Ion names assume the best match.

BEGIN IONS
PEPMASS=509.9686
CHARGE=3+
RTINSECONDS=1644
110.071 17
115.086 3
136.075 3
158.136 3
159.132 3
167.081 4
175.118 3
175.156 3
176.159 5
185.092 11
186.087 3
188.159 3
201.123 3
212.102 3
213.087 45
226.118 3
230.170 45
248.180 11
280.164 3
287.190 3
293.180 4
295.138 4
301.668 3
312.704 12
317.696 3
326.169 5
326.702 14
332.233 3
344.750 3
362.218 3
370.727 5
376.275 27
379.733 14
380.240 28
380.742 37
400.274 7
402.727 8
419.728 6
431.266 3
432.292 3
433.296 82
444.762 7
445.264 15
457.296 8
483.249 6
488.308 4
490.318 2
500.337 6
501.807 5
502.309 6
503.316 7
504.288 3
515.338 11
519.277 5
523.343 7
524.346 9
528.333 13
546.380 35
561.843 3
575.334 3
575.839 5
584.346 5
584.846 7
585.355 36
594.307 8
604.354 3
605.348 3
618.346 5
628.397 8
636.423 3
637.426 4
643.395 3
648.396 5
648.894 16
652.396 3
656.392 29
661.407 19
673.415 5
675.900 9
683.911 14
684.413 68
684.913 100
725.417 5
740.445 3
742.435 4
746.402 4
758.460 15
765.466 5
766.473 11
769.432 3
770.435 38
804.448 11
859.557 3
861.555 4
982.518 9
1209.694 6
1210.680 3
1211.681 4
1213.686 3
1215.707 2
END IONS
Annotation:
- int. GAG, 186.087
- cleaved tag, 230.170
- b1, 287.190
- int. PDI, 326.169
- y5-H2O++, 370.727
- y1, 376.275
- y5++, 379.733
- b2, 400.274
- y2, 433.296
- b3, 457.296
- a4, 500.337
- prec-NH3+++, 504.288
- b4, 528.333
- y3, 546.380
- b5, 585.355
- a6, 628.397
- y4-H2O, 643.395
- b6, 656.392
- y4, 661.407
- y5-H2O, 740.445
- a7, 742.435
- y5, 758.460
- b7, 770.435
- b9, 982.518
Peptide matches: {"[TMT6plex]-GLGAGANPDIGK[TMT6plex]": "very high"}
Chemical formula: C61[13C]8H116N16[15N]2O20
Error: +1.1 ppm
Intensity explained: 38%
Protein match: Cell division protein FtsZ (ftsZ, A0A6P1ZMH0)
Species: Oceanidesulfovibrio marinus
Measured neutral mass: 1526.884 Da
Stretches of unproven order: none

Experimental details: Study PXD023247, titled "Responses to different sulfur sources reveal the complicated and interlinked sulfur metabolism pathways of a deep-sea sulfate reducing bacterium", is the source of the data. Origin (species): Oceanidesulfovibrio marinus. The sample: run type: fraction series; strain: CS1; material: cells. Peptides were generated by digestion with trypsin. Spectra were recorded on Q Exactive Plus using HCD fragmentation.